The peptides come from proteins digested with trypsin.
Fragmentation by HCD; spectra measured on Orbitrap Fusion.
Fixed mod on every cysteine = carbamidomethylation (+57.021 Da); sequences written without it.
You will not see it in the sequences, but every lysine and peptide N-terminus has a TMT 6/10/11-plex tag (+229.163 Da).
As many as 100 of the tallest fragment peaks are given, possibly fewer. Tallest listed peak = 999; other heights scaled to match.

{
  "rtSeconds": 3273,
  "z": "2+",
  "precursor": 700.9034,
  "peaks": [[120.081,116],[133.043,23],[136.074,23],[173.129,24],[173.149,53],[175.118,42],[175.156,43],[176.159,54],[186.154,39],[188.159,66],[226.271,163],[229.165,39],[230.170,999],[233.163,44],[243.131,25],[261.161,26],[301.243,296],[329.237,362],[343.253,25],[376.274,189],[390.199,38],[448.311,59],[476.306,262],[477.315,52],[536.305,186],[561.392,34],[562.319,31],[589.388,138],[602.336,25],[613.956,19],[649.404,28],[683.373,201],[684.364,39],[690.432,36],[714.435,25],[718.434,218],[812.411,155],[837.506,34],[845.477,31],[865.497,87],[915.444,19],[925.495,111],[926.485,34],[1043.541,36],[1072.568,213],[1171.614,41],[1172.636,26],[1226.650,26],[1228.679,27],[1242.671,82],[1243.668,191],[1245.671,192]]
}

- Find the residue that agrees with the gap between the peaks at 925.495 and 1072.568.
  The residue matching the gap of 147.073 is phenylalanine (F), residue mass 147.068.

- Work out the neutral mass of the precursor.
  The m/z less the proton mass (1.00728), all multiplied by 2, is 1399.792 Da.

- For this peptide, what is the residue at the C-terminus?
  K = lysine.

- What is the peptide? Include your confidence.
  {"VFLEFCK": "very high"}

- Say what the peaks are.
  230.17 [tag ion]; 329.24 [b1+]; 301.24 [a1+]; 476.31 [b2+]; 718.43 [b4+]; 1072.57 [y6+]; 683.37 [y3+]; 376.27 [y1+]; 536.31 [y2+]; 812.41 [y4+]; 589.39 [b3+]; 120.08 [F immonium]; 925.50 [y5+]; 865.50 [b5+]; 448.31 [a2+]; 233.16 [int. FL-CO]; 390.20 [int. FLE]; 690.43 [a4+]; 837.51 [a5+]; 561.39 [a3+]; 261.16 [int. FL]; 243.13 [int. LE]; 133.04 [C(cam) immonium]